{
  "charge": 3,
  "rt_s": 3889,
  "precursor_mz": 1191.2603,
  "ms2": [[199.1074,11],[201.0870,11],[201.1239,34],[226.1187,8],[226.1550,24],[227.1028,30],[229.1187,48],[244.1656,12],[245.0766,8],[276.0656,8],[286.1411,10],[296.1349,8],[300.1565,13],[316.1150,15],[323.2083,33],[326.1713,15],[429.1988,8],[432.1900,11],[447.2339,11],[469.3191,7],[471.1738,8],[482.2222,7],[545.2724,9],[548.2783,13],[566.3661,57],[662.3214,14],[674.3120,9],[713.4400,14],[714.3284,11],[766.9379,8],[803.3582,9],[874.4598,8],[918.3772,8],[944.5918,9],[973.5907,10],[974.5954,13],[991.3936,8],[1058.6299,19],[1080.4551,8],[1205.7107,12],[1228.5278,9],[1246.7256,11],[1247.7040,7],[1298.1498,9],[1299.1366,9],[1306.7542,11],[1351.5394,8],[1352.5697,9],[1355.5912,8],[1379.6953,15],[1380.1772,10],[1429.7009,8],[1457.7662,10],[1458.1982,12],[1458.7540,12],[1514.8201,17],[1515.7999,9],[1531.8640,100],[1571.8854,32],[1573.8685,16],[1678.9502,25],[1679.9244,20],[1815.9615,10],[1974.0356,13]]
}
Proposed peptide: VEAEDLGVYYC(cam)FQGSHFPYTFGGGTKLEIKR isolated at M+3
Certainty: good, 90%
Monoisotopic mass: 3567.7133 Da; Matched intensity: 17%; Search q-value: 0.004; Measured neutral mass: 3570.759 Da (M+3 peak); Stretches of unproven order: V1-E2, D5-G7, V8-Y19, G24-R31
Fragment matches: 201.1239 a2; 229.1187 b2; 300.1565 b3; 429.1988 b4; 714.3284 b7; 944.5918 y8; 1058.6299 y10; 1205.7107 y11; 1306.7542 y12

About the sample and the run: Proteins were subjected to digestion with trypsin. The fragmentation method was HCD, and the measurements were made on Q Exactive.